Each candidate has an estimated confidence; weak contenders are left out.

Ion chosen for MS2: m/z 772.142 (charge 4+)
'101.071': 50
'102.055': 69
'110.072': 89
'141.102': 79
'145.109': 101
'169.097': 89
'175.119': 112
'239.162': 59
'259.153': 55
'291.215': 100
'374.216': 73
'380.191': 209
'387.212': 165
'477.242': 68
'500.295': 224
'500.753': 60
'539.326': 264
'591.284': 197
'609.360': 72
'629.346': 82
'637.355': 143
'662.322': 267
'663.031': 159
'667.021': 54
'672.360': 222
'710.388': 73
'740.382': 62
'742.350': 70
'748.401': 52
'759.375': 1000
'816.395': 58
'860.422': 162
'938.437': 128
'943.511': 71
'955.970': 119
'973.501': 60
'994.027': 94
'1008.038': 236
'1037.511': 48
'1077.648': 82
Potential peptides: {"[iTRAQ4plex]-NQIHVK[iTRAQ4plex]S[Phospho]PPREGSQGELTPANSQSR": "confident"}
Calculated mass: 3084.5346 Da | Backbone bonds with an ion: 12 of 24 | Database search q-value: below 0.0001 | Protein's organism: Mus musculus | Order taken from the database: V5-S7, P8-E16, S22-S24
Fragment matches:
Imm-Q: 101.071
Imm-E: 102.055
Imm-H: 110.072
int(PA-CO): 141.102
tag ion: 145.109
int(PA): 169.097
y1: 175.119
b1: 259.153
y7^2: 380.191
b2: 387.212
y4: 477.242
b3: 500.295
b7-H3PO4^2: 539.326
y5: 591.284
a4: 609.360
b4: 637.355
y6: 662.322
y7-NH3: 742.350
y7: 759.375
y8: 860.422
b15-H3PO4^2: 943.511
y18^2: 955.970
y9: 973.501
b16-H3PO4^2: 1008.038
b7-H3PO4: 1077.648

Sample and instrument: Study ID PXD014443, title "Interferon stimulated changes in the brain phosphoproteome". Organism(s): Mus musculus. Experimental condition: material: primary astrocytes; extract: singly phosphorylated peptides; fraction: 2. The proteins underwent trypsin digestion. The spectra were recorded on Q Exactive.